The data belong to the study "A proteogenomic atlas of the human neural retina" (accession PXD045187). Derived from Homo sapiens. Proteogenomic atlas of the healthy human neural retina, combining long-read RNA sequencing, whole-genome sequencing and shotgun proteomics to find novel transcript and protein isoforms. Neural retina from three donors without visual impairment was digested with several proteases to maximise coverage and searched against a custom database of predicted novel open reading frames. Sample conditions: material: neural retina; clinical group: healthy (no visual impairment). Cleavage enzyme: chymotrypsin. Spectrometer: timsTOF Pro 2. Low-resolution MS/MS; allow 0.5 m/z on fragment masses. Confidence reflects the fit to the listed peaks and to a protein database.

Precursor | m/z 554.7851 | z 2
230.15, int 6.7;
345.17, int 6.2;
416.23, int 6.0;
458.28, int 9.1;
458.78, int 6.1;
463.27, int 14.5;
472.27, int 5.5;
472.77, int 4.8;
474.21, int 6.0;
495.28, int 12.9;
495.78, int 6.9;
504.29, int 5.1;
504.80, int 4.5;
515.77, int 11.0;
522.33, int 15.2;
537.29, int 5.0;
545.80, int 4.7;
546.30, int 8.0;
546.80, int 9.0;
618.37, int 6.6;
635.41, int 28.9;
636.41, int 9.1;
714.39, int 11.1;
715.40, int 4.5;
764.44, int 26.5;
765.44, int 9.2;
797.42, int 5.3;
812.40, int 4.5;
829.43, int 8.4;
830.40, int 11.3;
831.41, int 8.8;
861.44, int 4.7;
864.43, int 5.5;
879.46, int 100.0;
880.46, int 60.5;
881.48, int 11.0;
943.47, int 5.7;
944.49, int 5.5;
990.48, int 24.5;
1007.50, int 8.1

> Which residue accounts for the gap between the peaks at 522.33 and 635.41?
Here the gap is 113.08, a match for leucine or isoleucine (L/I) with its residue mass of 113.08.

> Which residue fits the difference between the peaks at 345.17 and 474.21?
Delta = 129.04; match: glutamate (E) (residue mass 129.04).

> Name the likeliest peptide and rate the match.
TQDELRSLF (confidence 99%)

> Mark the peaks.
522.33 y4, 635.41 y5, 764.44 y6, 879.46 y7, 1007.50 y8, 230.15 b2, 345.17 b3, 474.21 b4, 830.40 b7, 943.47 b8, 472.27 b8++, 618.37 y5-NH3, 861.44 y7-H2O, 990.48 y8-NH3, 495.28 y8-H2O++, 812.40 b7-H2O, 545.80 parent-H2O++, 636.41 y5 M+1, 765.44 y6 M+1, 880.46 y7 M+1

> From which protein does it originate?
ELAV-like protein 1 (ELAVL1, Q15717), residues 32 to 40.